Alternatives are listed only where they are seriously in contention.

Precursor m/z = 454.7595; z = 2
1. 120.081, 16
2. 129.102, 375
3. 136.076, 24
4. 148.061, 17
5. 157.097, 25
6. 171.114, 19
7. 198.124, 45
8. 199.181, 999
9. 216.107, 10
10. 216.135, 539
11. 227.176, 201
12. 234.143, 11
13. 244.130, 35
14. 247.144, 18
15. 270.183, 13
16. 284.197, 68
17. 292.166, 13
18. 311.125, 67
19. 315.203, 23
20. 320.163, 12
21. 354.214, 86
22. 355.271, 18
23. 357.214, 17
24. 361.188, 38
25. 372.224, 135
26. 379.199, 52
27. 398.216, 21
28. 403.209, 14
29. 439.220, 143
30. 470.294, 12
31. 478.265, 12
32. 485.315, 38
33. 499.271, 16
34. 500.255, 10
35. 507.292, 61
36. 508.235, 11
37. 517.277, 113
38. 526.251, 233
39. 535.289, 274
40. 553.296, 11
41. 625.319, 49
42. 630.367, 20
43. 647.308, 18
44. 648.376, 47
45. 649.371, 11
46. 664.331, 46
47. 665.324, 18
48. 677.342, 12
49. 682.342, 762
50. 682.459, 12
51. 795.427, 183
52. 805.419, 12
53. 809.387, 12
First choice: IIGVSKYE
Confidence: confident
Also possible: none in contention
PTMs: none | Chemical formula: C42H69N9O13 | Mass error: +3.3 ppm | Explained intensity: 83% | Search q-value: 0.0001 | Protein match: Elongation factor Tu, domain 2 (MMP0738, Q6LZ91) | Neutral mass: 907.504 Da | Order taken from the database: none
Marked peaks: 148.061: y1, 311.125: y2, 439.220: y3, 526.251: y4, 625.319: y5, 682.342: y6, 795.427: y7, 398.216: y7++, 227.176: b2, 284.197: b3, 470.294: b5, 664.331: y6-H2O, 372.224: b7-H2O++, 199.181: a2, 129.102: int(GV-CO), 157.097: int(GV), 171.114: int(IG), 198.124: int(SK-H2O), 216.135: int(SK), 244.130: int(GVS), 270.183: int(IGV), 292.166: int(KY), 315.203: int(VSK), 357.214: int(IGVS), 361.188: int(SKY-H2O), 379.199: int(SKY), 478.265: int(VSKY), 136.076: imm. Y

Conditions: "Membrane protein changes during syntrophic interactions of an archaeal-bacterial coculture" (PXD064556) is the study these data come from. Organisms in this study: Nitratidesulfovibrio vulgaris str. Hildenborough and Methanococcus maripaludis S2. Sample details: treatment: monoculture; material: whole cells; medium: CCMA medium, anaerobic, 37 °C; time: stationary phase. Enzymatic digestion was performed using trypsin. Mass spectrometer Orbitrap Exploris 480, fragmentation HCD.